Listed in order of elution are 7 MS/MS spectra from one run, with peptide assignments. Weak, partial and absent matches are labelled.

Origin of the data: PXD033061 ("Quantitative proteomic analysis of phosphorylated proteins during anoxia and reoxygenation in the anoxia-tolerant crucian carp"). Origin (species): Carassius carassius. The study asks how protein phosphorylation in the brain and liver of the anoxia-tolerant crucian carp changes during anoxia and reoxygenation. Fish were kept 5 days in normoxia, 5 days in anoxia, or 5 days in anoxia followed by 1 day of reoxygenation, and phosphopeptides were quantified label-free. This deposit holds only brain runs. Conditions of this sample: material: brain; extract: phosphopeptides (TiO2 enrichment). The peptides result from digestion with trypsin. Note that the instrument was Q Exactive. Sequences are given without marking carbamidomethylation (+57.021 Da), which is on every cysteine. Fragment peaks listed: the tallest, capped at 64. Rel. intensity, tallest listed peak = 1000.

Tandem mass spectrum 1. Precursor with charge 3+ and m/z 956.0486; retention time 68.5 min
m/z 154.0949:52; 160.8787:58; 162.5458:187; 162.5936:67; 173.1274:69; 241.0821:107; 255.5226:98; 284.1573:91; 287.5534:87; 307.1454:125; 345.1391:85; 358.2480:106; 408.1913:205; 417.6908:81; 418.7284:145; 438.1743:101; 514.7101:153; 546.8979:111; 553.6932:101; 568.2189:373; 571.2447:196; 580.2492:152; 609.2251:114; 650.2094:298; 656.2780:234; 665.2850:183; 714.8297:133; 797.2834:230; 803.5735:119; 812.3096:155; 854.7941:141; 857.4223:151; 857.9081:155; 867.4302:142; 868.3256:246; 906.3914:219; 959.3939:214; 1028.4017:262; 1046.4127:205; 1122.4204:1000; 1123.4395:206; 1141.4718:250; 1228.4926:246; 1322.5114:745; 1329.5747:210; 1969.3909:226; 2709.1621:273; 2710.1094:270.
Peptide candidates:
1. SEQHTDNFSLSTVAEGS(ph)QANDCTCK - very strong, 98%
Precursor mass error: +0.7 ppm
Backbone bonds with an ion: 10 of 24
Neutral mass: 2865.124 Da
Annotation:
307.1454: y2
345.1391: b3
408.1913: y3
514.7101: b9-H2O++
568.2189: y4
571.2447: b10-H2O++
580.2492: b10++
665.2850: b12-H2O++
714.8297: b13-H2O++
797.2834: y6
812.3096: b7
868.3256: y7
959.3939: b8
1028.4017: b9-H2O
1046.4127: b9
1122.4204: y10-H3PO4
1141.4718: b10-H2O
1322.5114: y12-H3PO4
1329.5747: b12-H2O

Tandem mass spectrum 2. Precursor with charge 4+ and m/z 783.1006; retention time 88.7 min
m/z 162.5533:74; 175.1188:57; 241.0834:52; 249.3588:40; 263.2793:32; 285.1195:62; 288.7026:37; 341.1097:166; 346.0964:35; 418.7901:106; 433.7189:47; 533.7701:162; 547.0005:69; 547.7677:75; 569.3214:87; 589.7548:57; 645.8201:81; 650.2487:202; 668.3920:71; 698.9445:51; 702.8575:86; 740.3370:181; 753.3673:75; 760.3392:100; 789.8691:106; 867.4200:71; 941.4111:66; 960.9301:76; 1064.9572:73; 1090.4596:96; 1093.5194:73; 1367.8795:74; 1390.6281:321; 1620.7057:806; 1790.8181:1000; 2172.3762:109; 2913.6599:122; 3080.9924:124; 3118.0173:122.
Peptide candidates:
1. S(ph)PLGTLVCGSSAEGLTETGPHGCPDSGLHR - weak, 40%
2. SPLGTLVCGSS(ph)AEGLTETGPHGCPDSGLHR - very weak, 25%
3. SPLGTLVCGS(ph)SAEGLTETGPHGCPDSGLHR - very weak, 20%
4. none of these - very weak, 15%
Neutral mass: 3128.373 Da
Annotation, assuming the first:
175.1188: y1
569.3214: y5
760.3392: y14++
867.4200: y16++
941.4111: y8
1390.6281: y13
1620.7057: y15
1790.8181: y17

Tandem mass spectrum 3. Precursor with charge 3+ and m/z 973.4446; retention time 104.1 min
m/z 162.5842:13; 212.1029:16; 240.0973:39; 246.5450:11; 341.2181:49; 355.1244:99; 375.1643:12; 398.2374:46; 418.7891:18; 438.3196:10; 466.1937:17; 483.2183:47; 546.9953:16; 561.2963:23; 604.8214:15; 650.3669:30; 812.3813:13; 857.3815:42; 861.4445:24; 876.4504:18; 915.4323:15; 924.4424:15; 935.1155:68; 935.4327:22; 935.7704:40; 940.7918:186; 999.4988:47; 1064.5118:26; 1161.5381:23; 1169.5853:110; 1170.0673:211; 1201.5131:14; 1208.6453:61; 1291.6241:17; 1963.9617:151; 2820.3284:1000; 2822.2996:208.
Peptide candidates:
1. (ac)-S(ph)QDKPNYPIMGENNPLHNSVYGPPK - strong, 90%
Precursor mass error: +0.5 ppm
Backbone bonds with an ion: 6 of 24
Neutral mass: 2917.312 Da
Annotation:
240.0973: b2-H3PO4
341.2181: y3
355.1244: b3-H3PO4
375.1643: internal PNY
398.2374: y4
483.2183: b4-H3PO4
561.2963: y5
604.8214: y11++
857.3815: b7-H3PO4
861.4445: y8
940.7918: parent-H3PO4+++
1208.6453: y11
1963.9617: y18

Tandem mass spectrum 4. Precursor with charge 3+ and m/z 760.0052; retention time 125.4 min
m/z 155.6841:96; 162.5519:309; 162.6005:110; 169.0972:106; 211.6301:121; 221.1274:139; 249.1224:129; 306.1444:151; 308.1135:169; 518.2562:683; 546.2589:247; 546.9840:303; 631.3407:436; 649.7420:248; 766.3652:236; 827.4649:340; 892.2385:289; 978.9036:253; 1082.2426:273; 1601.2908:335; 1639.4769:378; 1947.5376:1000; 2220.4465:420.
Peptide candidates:
1. SAFTPATLSGSS(ph)PS(ph)PVLGQGEK - very weak, 25%
2. SAFT(ph)PATLSGSSPS(ph)PVLGQGEK - very weak, 10%
3. SAFTPATLS(ph)GSSPS(ph)PVLGQGEK - very weak, 10%
4. SAFTPATLSGS(ph)SPS(ph)PVLGQGEK - very weak, 5%
5. none of these - weak, 50%
Neutral mass: 2276.994 Da
Annotation, assuming the first:
306.1444: b3
518.2562: y5
546.2589: y10++
631.3407: y6
827.4649: y8

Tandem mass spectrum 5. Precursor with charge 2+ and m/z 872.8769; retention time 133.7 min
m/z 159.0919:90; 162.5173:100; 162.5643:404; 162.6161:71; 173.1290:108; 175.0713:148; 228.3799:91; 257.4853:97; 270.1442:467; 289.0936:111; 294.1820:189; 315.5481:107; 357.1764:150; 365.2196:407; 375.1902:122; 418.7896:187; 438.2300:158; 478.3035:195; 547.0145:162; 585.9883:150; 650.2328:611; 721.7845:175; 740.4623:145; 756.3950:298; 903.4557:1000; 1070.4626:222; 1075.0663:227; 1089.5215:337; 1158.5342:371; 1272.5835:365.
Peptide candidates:
1. SSLSNS(ph)GEFYDIAFK - very strong, 98%
Precursor mass error: -0.0 ppm
Backbone bonds with an ion: 8 of 14
Neutral mass: 1743.739 Da
Annotation:
175.0713: b2
270.1442: b3-H2O
294.1820: y2
357.1764: b4-H2O
365.2196: y3
375.1902: b4
478.3035: y4
756.3950: y6
903.4557: y7
1089.5215: y9
1272.5835: y11-H3PO4

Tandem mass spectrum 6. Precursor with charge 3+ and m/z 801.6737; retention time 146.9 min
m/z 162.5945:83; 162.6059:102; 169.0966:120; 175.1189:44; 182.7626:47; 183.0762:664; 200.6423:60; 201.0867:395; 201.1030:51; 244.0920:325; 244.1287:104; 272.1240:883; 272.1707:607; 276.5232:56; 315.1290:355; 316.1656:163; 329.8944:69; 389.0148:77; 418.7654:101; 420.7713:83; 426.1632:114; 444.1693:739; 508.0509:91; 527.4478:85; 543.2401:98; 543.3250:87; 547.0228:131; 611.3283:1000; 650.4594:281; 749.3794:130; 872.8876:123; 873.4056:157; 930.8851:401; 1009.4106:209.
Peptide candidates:
1. (ac)-SAAGDVPAFFQNM(ox)GSSS(ph)PNQPR - moderate, 65%
2. (ac)-SAAGDVPAFFQNM(ox)GSS(ph)SPNQPR - very weak, 15%
3. (ac)-SAAGDVPAFFQNM(ox)GS(ph)SSPNQPR - very weak, 10%
Neutral mass: 2401.999 Da
Annotation, assuming the first:
169.0966: internal PA
175.1189: y1
183.0762: b2-H2O
201.0867: b2
244.0920: internal AGD
244.1287: a3
272.1240: b3
272.1707: y2
315.1290: internal AAGD
316.1656: internal PAF
426.1632: b5-H2O
444.1693: b5
543.2401: b6
611.3283: y5
930.8851: y16++
1009.4106: y9

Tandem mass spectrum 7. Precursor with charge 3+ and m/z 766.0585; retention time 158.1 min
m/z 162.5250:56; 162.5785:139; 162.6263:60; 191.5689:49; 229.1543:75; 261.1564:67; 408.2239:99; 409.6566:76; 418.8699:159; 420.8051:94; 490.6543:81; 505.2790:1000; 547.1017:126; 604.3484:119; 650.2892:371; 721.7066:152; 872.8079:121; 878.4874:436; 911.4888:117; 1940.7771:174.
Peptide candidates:
1. (pyro)-QLLKTES(ph)LPLSQQYVPFGGK - weak, 50%
2. (pyro)-QLLKT(ph)ESLPLSQQYVPFGGK - very weak, 20%
3. (pyro)-QLLKTESLPLS(ph)QQYVPFGGK - very weak, 15%
4. (pyro)-QLLKTESLPLSQQY(ph)VPFGGK - very weak, 5%
Neutral mass: 2295.154 Da
Annotation, assuming the first:
261.1564: y3
408.2239: y4
505.2790: y5
604.3484: y6
878.4874: b8-H3PO4